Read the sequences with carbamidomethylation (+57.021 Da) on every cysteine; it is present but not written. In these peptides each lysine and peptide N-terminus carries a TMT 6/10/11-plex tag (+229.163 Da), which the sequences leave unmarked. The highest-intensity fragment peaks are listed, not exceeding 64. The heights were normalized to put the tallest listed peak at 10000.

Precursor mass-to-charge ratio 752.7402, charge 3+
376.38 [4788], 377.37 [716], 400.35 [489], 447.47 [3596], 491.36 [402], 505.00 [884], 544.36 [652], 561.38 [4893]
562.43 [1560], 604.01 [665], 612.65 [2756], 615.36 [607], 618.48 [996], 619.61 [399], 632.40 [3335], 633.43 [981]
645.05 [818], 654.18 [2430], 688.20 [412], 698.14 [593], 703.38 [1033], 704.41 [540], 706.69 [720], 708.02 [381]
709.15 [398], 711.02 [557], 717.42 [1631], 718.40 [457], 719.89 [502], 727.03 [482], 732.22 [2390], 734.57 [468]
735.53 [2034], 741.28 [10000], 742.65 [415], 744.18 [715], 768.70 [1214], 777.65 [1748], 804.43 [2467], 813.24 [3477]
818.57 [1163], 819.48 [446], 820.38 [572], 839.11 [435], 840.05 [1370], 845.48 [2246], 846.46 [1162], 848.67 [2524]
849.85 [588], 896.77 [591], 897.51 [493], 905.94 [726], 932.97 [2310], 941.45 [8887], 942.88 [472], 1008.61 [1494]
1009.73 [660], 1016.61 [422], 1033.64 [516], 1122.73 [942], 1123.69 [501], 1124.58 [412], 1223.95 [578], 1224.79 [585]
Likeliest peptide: GIAFVQYNTTNDAANAK
Probability: 99%
Modifications: only the fixed ones; Formula: C94[13C]8H160N24[15N]2O31; Theoretical neutral mass: 2255.1952 Da; Cleavages seen: 13 of 16; Protein match: RRM domain-containing protein (PAPYR_3030, A0ABQ8UNL8); Residues: 57-73; Protein's organism: Paratrimastix pyriformis; Measured neutral mass: 2255.199 Da; Order taken from the database: G1-I2, A3-F4, T10-N11
Assigned peaks: y1 +K (376.38), y2 +A (447.47), y3 +N (561.38), y4 +A (632.40), y5 +A (703.38), y6 +D (818.57), y8 +TN (1033.64), y11²⁺ +YNT (706.69), b2 +GI (400.35), b4 +AF (618.48), b5 +V (717.42), b6 +Q (845.48), b7 +Y (1008.61), b7²⁺ (505.00), b8 +N (1122.73), b9²⁺ +T (612.65), b11²⁺ +TN (719.89), b12²⁺ +D (777.65), b13²⁺ +A (813.24), b14²⁺ +A (848.67), b16²⁺ +NA (941.45), y3-NH3 (544.36), y4-NH3 (615.36), b10-H2O²⁺ (654.18), b12-H2O²⁺ (768.70), y1 isotope (377.37), y3 isotope (562.43), b4 isotope (619.61), y4 isotope (633.43), y5 isotope (704.41), b5 isotope (718.40), y6 isotope (819.48), b6 isotope (846.46), b7 isotope (1009.73), b8 isotope (1123.69)

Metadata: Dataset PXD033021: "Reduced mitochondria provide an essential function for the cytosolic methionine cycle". Taxon: Paratrimastix pyriformis. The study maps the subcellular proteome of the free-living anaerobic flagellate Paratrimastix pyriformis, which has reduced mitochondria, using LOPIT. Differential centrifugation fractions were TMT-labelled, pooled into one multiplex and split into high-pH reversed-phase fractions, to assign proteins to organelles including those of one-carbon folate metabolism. Conditions of this sample: material: cells; tmt channels: differential centrifugation subcellular fractions (LOPIT). Proteolysis: trypsin. Tandem mass spectra were obtained on Orbitrap Fusion by means of CID fragmentation. Fragment m/z values are accurate only to about 0.5.